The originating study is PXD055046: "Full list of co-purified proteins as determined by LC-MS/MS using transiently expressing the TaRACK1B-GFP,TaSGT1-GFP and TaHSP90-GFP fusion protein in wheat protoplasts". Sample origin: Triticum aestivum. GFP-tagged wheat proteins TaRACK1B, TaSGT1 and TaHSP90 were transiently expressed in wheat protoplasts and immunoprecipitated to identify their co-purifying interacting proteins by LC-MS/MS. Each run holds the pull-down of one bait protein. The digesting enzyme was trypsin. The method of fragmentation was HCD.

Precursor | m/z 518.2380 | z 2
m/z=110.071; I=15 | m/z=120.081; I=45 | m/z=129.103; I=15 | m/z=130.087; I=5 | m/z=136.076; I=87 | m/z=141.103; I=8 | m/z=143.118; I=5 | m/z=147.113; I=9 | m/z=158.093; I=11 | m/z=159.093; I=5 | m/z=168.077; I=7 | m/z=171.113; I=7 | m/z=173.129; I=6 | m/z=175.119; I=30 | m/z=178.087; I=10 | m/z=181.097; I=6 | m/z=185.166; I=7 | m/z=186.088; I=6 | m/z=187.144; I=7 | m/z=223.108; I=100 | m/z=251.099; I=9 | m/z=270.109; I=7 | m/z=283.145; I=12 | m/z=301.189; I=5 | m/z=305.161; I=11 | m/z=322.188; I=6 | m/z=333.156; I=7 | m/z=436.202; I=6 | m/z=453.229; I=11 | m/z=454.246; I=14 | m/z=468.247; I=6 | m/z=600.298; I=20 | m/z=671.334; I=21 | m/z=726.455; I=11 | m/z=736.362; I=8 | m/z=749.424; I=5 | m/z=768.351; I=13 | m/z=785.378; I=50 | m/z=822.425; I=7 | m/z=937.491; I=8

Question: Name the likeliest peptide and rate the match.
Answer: SYNAFMFR
Chance of being right: 99%

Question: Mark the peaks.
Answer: {"imm F": 120.08, "imm Y": 136.08, "y1-NH3+": 158.09, "y1+": 175.12, "internal NA": 186.09, "a2+": 223.11, "y2-NH3+": 305.16, "y2+": 322.19, "internal NAF": 333.16, "y3-NH3+": 436.20, "y3+": 453.23, "y4+": 600.30, "y5+": 671.33, "y6-NH3+": 768.35, "y6+": 785.38}

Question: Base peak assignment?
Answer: m/z 223.108: a2+, the first 2 residues (SY), charge 1+, minus CO.

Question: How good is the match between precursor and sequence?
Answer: The expected m/z is 518.2395, making the error -2.8 ppm.

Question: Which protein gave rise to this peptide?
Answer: leucine--tRNA ligase (CAMPLR22A2D_LOCUS1367, A0A7H4LDS9), residues 814 to 821; the same sequence is also encoded elsewhere (other genes: 7).